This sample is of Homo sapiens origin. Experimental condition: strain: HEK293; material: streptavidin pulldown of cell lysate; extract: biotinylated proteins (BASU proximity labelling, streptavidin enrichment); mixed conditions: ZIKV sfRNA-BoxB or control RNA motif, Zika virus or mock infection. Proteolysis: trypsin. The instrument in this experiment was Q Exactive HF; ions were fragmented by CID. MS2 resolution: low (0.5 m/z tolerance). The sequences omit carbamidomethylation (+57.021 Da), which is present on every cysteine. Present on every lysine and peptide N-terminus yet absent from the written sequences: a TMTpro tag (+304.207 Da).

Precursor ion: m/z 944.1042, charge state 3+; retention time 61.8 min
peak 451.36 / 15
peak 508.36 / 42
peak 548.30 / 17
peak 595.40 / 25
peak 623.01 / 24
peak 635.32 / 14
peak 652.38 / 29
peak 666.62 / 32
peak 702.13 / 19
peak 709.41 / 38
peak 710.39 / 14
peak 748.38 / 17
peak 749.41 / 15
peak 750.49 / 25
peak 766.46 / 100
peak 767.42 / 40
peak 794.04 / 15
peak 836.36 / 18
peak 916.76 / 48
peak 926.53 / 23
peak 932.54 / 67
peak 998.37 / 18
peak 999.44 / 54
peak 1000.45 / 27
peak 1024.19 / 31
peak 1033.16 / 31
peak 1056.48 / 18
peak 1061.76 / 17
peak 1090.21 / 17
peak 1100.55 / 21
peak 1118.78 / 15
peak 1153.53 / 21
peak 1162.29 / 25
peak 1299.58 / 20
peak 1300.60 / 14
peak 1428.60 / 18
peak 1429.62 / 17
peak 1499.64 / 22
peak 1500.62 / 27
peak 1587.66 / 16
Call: GGESGGSYGGGEEASGSGGGYGGGSGK
Posterior probability: 0.99
Elemental formula: C103[13C]14H178N30[15N]4O47
Backbone bonds with an ion: 16 of 26
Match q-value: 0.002
Taxon: Homo sapiens
Precursor neutral mass: 2829.291 Da
Specificity: one end was not made by the enzyme
Residues whose order the peaks leave open: G1-E3, G5-S7, G10-E12, G16-S17, G18-Y21
Assigned peaks:
y1+	451.36
y2+	508.36
y3+	595.40
y4+	652.38
y5+	709.41
y6+	766.46
y10+	1100.55
y12++	623.01
y13++	666.62
y14++	702.13
y19++	916.76
y20++	998.37
b3+	548.30
b4+	635.32
b7+	836.36
b8+	999.44
b9+	1056.48
b12+	1299.58
b13+	1428.60
b14+	1499.64
b14++	750.49
b15++	794.04
b21++	1033.16
b24++	1118.78
b25++	1162.29
y6-H2O+	748.38
b21-H2O++	1024.19
b23++ or y23-NH3++	1090.21
y5+ isotope	710.39
y6+ isotope	767.42
b8+ isotope	1000.45
b12+ isotope	1300.60
b13+ isotope	1429.62